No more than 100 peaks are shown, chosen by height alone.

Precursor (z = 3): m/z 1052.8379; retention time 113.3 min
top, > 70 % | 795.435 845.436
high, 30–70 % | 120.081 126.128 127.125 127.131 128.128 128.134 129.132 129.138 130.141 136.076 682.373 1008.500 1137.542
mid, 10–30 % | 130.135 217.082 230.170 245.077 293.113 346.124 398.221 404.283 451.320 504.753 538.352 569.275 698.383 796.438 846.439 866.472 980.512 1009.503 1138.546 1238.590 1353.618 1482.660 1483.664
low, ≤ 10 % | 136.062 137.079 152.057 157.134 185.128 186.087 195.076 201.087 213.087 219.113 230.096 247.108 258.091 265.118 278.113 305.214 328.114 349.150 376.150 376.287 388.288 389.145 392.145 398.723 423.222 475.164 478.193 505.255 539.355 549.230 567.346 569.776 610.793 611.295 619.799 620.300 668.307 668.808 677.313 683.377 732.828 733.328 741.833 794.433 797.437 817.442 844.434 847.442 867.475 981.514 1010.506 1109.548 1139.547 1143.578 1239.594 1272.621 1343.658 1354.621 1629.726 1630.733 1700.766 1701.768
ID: [+304.2071]-VYDYYETDEFAIAEYNAPC[+57.0215]SK[+304.2071]
Reliability: 99%
Modified residues: a TMTpro tag on the N-terminus, carbamidomethylation on C19 and a TMTpro tag on K21
Bonds covered: 20 of 20
Organism: Homo sapiens
Residues whose order the peaks leave open: none
Ion assignments:
795.435	y4
845.436	b4
127.125	reporter ion
136.076	immonium Y
129.132	reporter ion
129.138	reporter ion
1008.500	b5
128.128	reporter ion
130.141	reporter ion
682.373	b3
126.128	reporter ion
1137.542	b6
120.081	immonium F
128.134	reporter ion
127.131	reporter ion
796.438	y4 isotope
538.352	y2
846.439	b4 isotope
130.135	reporter ion
346.124	int ETD
404.283	b1
1138.546	b6 isotope
1009.503	b5 isotope
866.472	y5
451.320	y1
245.077	int DE
1482.660	b9
698.383	y3
980.512	y6
398.221	y4++
1353.618	b8
217.082	int TD
293.113	int YE
1483.664	b9 isotope
1238.590	b7
683.377	b3 isotope
305.214	cleaved tag
567.346	b2
1354.621	b8 isotope
328.114	int ETD-H2O
201.087	int AE
278.113	int YN
185.128	int AI
1143.578	y7
349.150	int YNA
258.091	int PC[+57.0215]
1239.594	b7 isotope
797.437	y4 2nd isotope
1700.766	b11
867.475	y5 isotope
981.514	y6 isotope
398.723	y4++ isotope
376.287	a1
230.096	int PC[+57.0215]-CO
817.442	a4
1343.658	y9
539.355	y2 isotope
1629.726	b10
1701.768	b11 isotope
1010.506	b5 2nd isotope
137.079	immonium Y isotope
478.193	int AEYN
847.442	b4 2nd isotope
219.113	int FA
186.087	int NA
1139.547	b6 2nd isotope
392.145	int DEF
1630.733	b10 isotope
475.164	int ETDE
1109.548	a6
157.134	int AI-CO
265.118	int YE-CO
1272.621	y8

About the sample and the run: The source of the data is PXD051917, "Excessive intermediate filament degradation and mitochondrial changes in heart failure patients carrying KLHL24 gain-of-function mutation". Sample from Homo sapiens. Digestion was done with trypsin. Fragmentation was carried out by HCD, with Orbitrap Exploris 480 as the instrument.